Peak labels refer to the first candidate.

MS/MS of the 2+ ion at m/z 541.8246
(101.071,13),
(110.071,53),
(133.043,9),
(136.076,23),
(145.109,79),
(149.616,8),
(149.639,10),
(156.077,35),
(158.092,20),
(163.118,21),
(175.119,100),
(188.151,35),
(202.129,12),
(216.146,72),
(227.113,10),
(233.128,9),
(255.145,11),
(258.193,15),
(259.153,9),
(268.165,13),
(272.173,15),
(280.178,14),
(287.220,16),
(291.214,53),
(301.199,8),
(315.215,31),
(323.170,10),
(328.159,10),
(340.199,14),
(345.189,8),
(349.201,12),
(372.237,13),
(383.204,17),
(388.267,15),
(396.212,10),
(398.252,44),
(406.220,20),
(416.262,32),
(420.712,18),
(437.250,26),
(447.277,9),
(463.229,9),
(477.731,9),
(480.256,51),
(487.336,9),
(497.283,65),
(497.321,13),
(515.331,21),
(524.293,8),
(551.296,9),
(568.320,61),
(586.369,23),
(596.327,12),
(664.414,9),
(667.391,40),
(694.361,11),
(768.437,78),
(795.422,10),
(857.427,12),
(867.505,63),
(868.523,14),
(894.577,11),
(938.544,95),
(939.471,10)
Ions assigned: y1+ 175.119 | y5+ 497.283 | y6+ 568.320 | y7+ 667.391 | y8+ 768.437 | y9+ 867.505 | b1+ 216.146 | b2+ 315.215 | b3+ 416.262 | b4+ 515.331 | b5+ 586.369 | y1-NH3+ 158.092 | y4-NH3+ 383.204 | y5-NH3+ 480.256 | y6-NH3+ 551.296 | b3-H2O+ 398.252 | b4-H2O+ 497.321 | a1+ 188.151 | a2+ 287.220 | a3+ 388.267 | a4+ 487.336 | internal VAP 268.165 | internal APPG 323.170 | cleaved tag 145.109
Likeliest peptide: (+144.10)-AVTVAPPGAR (0.99)
Modified residues: an iTRAQ 4-plex tag on the N-terminus; Chemical formula: C45[13C]3H83N14[15N]O13; Precursor error: -1.8 ppm; Bonds covered: 6 of 9; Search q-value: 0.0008; Protein match: Heterogeneous nuclear ribonucleoprotein U (Hnrnpu, Q8VEK3); Organism: Mus musculus; Precursor neutral mass: 1081.635 Da; Cleavage: one end was not made by the enzyme; Residues the ladder does not order: P6-A9

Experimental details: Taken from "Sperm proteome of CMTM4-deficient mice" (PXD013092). Sample organism: Mus musculus. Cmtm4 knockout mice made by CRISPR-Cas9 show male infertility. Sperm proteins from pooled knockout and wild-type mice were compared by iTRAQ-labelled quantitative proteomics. The sample: material: sperm; itraq mix: Cmtm4 knockout and wild type. Enzyme used for proteolysis: trypsin. Which instrument? Q Exactive.